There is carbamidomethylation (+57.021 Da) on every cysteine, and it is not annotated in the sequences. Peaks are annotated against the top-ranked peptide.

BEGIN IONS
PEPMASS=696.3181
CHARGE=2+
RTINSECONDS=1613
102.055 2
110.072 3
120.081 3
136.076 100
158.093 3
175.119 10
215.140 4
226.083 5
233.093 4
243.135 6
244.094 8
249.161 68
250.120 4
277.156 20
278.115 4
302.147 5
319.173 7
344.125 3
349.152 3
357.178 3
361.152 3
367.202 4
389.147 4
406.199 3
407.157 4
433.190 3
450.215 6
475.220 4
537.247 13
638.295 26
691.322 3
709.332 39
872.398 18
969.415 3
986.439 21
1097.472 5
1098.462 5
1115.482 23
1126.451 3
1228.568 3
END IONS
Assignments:
175.119,y1
319.173,y3
450.215,y4
537.247,y5
638.295,y6
709.332,y7
872.398,y8
986.439,y9
1115.482,y10
1228.568,y11
277.156,b2
406.199,b3
158.093,y1-17
302.147,y3-17
433.190,y4-17
691.322,y7-18
969.415,y9-17
1097.472,y10-18
1098.462,y10-17
249.161,a2
215.140,internal LE-28
226.083,internal EN-18
243.135,internal LE
244.094,internal EN
250.120,internal NY-28
278.115,internal NY
349.152,internal NYA
357.178,internal LEN
389.147,internal ENY-18
407.157,internal ENY
102.055,Imm-E
136.076,Imm-Y
Assignment: YLENYATSMGSR 99%
Modifications: none; Elemental formula: C59H90N16O21S; Calculated mass: 1390.6187 Da; Precursor mass error: +2.1 ppm; Intensity explained: 95%; Backbone bonds with an ion: 10 of 11; Protein's organism: Homo sapiens; Observed mass: 1390.622 Da; Order taken from the database: G10-S11

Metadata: The sample comes from Homo sapiens. Sample details: clinical group: histologically normal; time: adult; material: monocytes; extract: basic reversed-phase peptide fractionation; method: basic reversed-phase fractionation, LTQ Orbitrap Velos; fraction: 08. The peptide ions were fragmented by HCD.